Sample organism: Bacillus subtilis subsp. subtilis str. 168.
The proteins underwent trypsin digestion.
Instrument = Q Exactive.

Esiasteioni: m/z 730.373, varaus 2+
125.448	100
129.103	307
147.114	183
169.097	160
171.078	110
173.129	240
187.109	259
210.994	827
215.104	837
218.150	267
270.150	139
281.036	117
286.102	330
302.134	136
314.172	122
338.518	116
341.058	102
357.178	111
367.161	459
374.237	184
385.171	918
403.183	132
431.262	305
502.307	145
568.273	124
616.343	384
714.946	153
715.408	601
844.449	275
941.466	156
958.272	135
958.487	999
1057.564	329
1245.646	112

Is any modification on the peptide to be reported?
Modifications to report: none.

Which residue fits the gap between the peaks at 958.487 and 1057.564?
The gap comes to 99.077. The residue that fits is valine (V), residue mass 99.068.

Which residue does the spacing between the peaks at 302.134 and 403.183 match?
Observed 101.049, residue mass 101.048, matched to threonine (T).

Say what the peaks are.
129.103: y1-H2O, 147.114: y1, 187.109: a2, 215.104: b2, 218.150: y2, 302.134: b3, 374.237: y4, 385.171: b4-H2O, 403.183: b4, 431.262: y5, 502.307: y6, 616.343: y7, 715.408: y8, 844.449: y9, 941.466: y10-NH3, 958.487: y10, 1057.564: y11, 1245.646: y13

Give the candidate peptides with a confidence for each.
1. VDSTVNEVNAGGVAK (prob. 0.99)

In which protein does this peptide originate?
D-3-phosphoglycerate dehydrogenase (serA, P35136), residues 376 to 390.

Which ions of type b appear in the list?
b2, b3 and b4.